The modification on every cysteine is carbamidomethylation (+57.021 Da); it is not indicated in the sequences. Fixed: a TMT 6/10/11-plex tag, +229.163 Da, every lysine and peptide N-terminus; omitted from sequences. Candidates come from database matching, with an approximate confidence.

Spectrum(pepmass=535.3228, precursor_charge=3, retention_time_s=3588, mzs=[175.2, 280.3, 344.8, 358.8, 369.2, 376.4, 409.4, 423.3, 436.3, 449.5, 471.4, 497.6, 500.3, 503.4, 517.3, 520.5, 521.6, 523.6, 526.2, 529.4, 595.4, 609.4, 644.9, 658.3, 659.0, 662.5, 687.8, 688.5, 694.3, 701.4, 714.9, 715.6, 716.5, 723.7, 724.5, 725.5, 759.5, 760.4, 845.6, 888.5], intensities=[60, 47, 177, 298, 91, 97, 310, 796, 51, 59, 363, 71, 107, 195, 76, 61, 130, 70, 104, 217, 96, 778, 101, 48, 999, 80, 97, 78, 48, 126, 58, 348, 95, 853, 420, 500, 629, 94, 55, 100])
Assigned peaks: 659.0 b8²⁺ | 423.3 b3²⁺ | 609.4 b7²⁺ | 759.5 y7 | 715.6 b9²⁺ | 358.8 b2²⁺ | 529.4 precursor-H2O³⁺ | 500.3 b5²⁺ or y9-H2O²⁺ | 888.5 y8 | 760.4 y7 M+1 | 369.2 y3-H2O | 662.5 y6 | 688.5 a2 | 517.3 y4-NH3 | 175.2 y1 | 845.6 b3
Peptide: KEEPGAFVIR
P(correct): 99%
Modifications: only the fixed ones | Monoisotopic mass: 1602.9499 Da | Precursor mass error: -2.1 ppm | Bonds covered: 6 of 9 | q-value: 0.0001 | Species: Homo sapiens | Precursor neutral mass: 1602.947 Da

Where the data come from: The origin of the sample is Homo sapiens. The sample: fraction: 5. The digest was prepared with trypsin. Precursors were fragmented using CID; instrument: Orbitrap Fusion Lumos. MS2 resolution: low (0.5 m/z tolerance).